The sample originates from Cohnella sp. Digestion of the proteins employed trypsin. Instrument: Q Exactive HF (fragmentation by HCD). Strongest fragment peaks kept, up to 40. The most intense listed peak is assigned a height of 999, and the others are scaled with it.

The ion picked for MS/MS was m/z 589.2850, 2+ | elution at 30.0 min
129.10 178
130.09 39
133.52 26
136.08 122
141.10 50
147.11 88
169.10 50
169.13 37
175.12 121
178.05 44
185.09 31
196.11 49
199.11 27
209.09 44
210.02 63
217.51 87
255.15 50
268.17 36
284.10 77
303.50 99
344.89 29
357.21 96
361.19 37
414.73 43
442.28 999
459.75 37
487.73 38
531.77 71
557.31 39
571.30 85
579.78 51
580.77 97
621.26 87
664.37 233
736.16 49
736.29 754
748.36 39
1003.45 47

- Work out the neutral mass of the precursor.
  1176.555 Da = 2 × (m/z − 1.00728).

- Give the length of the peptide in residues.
  It has 10 residues.

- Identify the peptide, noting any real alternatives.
  DAYDRDPGLR - good, 95%

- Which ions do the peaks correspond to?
  442.28,y4
736.29,b6
136.08,Y immonium
175.12,y1
580.77,parent-NH3++
357.21,y6++
621.26,b5
531.77,y9++
1003.45,b9
487.73,y8-NH3++
268.17,int(PGL)

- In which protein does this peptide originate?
  6-phosphogluconate dehydrogenase, decarboxylating (gndA, A0ABT6TKZ3, Cohnella hashimotonis), residues 378 to 387.